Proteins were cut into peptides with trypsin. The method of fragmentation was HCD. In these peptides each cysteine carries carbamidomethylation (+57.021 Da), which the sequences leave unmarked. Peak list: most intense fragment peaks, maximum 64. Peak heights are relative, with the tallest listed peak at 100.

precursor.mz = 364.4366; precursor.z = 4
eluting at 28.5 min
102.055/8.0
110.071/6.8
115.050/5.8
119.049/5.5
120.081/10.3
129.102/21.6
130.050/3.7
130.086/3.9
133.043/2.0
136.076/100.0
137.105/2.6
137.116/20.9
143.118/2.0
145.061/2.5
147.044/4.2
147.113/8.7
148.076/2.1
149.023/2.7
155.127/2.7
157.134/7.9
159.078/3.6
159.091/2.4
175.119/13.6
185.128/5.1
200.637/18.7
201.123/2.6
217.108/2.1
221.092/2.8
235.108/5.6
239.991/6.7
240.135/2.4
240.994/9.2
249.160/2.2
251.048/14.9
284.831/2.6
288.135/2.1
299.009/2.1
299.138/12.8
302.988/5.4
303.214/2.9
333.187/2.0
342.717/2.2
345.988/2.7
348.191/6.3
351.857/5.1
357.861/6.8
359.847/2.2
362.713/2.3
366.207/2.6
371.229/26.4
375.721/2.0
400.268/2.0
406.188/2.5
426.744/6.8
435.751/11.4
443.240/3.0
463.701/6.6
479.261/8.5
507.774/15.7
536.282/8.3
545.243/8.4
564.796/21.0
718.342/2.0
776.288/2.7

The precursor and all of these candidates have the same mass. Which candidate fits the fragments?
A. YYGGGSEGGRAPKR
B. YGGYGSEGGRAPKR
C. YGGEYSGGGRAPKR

A, that is, YYGGGSEGGRAPKR.

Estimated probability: 99%
Fragment assignments: 102.06 (imm. E), 115.05 (internal GG), 136.08 (imm. Y), 145.06 (internal GS), 175.12 (y1), 200.64 (y3++), 221.09 (internal YG), 299.14 (a2), 303.21 (y2), 342.72 (y6++), 357.86 (y11+++), 362.71 (y7-NH3++), 371.23 (y7++), 400.27 (y3), 426.74 (y8-H2O++), 435.75 (y8++), 479.26 (y9++), 507.77 (y10++), 536.28 (y11++), 564.80 (y12++)